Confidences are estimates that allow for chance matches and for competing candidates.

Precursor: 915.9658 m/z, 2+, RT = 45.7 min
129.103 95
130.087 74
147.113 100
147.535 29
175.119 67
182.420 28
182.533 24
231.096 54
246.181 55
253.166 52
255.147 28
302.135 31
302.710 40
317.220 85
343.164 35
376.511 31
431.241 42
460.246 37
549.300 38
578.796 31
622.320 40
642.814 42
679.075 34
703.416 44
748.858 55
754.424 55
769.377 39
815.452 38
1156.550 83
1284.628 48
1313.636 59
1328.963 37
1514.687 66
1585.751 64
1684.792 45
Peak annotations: 147.113 -> y1 +K | 246.181 -> y2 +V | 317.220 -> y3 +A | 754.424 -> b6 | 1156.550 -> b10 | 1284.628 -> b11 +Q | 642.814 -> b11^2 | 1514.687 -> b13 +TE | 1585.751 -> b14 +A | 1684.792 -> b15 +V | 129.103 -> y1-H2O | 130.087 -> y1-NH3 | 253.166 -> b2-NH3 | 748.858 -> b13-H2O^2 | 231.096 -> internal TE | 302.135 -> internal TEA
First choice: LRNQLEESGEQTEAVK (confidence 90%)
Modified residues: none | Chemical formula: C75H127N23O30 | Calculated monoisotopic mass: 1829.9119 Da | Mass error: +2.8 ppm | Bond coverage: 6 of 15 | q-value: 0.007 | Neutral mass: 1829.917 Da | Order taken from the database: L1-E6, E7-E10, T12-E13

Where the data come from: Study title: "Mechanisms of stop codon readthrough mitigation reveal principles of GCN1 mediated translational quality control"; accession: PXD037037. The study covers Caenorhabditis elegans and Homo sapiens. The protease used was trypsin. Spectra from Q Exactive HF, fragmentation method HCD.